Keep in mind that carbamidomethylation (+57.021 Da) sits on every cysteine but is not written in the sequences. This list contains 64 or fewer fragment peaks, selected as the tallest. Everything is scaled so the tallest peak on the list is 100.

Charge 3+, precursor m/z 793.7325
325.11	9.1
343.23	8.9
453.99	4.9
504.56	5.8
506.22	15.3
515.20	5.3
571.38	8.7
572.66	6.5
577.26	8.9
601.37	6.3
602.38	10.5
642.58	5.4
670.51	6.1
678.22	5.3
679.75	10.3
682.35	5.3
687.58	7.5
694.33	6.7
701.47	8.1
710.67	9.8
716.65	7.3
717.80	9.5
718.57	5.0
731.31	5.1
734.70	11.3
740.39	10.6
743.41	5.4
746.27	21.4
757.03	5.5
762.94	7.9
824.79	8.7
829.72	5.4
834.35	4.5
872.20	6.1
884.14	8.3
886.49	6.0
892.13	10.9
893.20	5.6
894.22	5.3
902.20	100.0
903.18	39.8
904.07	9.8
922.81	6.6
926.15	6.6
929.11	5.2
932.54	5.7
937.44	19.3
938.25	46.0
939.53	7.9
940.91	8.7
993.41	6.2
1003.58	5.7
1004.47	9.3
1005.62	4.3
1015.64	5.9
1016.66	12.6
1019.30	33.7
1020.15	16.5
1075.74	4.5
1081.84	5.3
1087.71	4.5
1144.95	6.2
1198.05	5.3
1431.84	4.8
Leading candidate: (fo)-DAQYAPGYDKVKDISEVVTPR - 85%
Chemical formula: C105H163N27O36
Bonds covered: 11 of 20
Order taken from the database: A2-Q3, P6-G7, D9-V11, I14-E16, T19-R21
Identified fragments: 325.11 = b3-H2O, 343.23 = b3, 506.22 = b4, 571.38 = y5, 572.66 = y10++, 577.26 = b5, 679.75 = y18+++, 682.35 = y6-H2O, 731.31 = b7, 734.70 = y13-H2O++, 740.39 = b13++, 743.41 = y13++, 746.27 = y20+++, 824.79 = y14++, 902.20 = y16++, 937.44 = y17++, 1004.47 = b18++, 1015.64 = y9, 1019.30 = y18++

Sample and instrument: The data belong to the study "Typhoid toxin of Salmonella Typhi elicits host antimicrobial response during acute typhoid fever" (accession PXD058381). The sample was taken from Homo sapiens. Recorded for this sample: material: blood plasma, immunodepleted of 14 abundant proteins. Digestion was done with trypsin. For these measurements the instrument was LTQ Orbitrap Elite and fragmentation was done by CID. MS2 resolution: low (0.5 m/z tolerance).